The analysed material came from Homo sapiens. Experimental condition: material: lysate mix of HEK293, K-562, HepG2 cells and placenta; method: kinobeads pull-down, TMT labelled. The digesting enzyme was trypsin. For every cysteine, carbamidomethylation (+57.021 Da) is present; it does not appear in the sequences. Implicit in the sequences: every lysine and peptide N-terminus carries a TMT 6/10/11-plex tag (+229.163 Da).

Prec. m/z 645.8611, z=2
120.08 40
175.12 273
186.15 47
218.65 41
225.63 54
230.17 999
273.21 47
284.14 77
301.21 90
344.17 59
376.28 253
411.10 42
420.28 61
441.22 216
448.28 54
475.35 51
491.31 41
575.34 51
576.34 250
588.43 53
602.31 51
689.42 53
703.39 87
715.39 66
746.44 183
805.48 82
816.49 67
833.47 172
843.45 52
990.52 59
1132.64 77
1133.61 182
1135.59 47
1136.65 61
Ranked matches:
1. AFQLGSPWR: 50%
2. AFQIGSPWR: 50%
The sequence fits with Ile and with Leu.
Peak annotations, assuming the first:
y(1) 175.12
y(5) 602.31
y(6) 715.39
y(7) 843.45
y(8) 990.52
b(1) 301.21
b(2) 448.28
b(3) 576.34
b(4) 689.42
b(5) 746.44
b(6) 833.47
y(2)-17 344.17
y(3)-17 441.22
a(1) 273.21
a(2) 420.28
a(6) 805.48
int(PW) 284.14
immonium F 120.08
intact tag 230.17